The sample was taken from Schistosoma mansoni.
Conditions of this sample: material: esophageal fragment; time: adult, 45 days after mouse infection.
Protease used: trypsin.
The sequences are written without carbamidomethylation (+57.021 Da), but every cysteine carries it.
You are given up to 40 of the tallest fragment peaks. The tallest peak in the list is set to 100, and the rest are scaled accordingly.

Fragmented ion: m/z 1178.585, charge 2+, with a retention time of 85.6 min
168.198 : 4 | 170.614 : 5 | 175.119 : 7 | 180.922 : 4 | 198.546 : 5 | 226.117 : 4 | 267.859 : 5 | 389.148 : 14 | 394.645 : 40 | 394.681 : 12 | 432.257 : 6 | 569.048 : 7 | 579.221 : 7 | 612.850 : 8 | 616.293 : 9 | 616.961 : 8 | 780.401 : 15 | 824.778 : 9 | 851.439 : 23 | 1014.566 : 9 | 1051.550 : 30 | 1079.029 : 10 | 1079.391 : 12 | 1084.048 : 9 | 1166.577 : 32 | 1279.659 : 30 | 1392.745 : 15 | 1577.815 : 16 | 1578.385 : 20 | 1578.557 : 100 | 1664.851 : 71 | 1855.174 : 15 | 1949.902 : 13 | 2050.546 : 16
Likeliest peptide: LCDFGVSGQLIDSLANSFVGTR [0.99]
Chemical formula: C102H162N28O34S
Calculated monoisotopic mass: 2355.1529 Da
Bond coverage: 11 of 21
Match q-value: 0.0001
Organism: Schistosoma mansoni
Neutral mass: 2355.155 Da
Residues the ladder does not order: L1-D3, F4-V6, G8-Q9, S13-L14, N16-F18, V19-T21
Fragment annotation: y1 at 175.119; b3 at 389.148; y4 at 432.257; y7 at 780.401; y8 at 851.439; y10 at 1051.550; y11 at 1166.577; y12 at 1279.659; y13 at 1392.745; y15 at 1577.815; y16 at 1664.851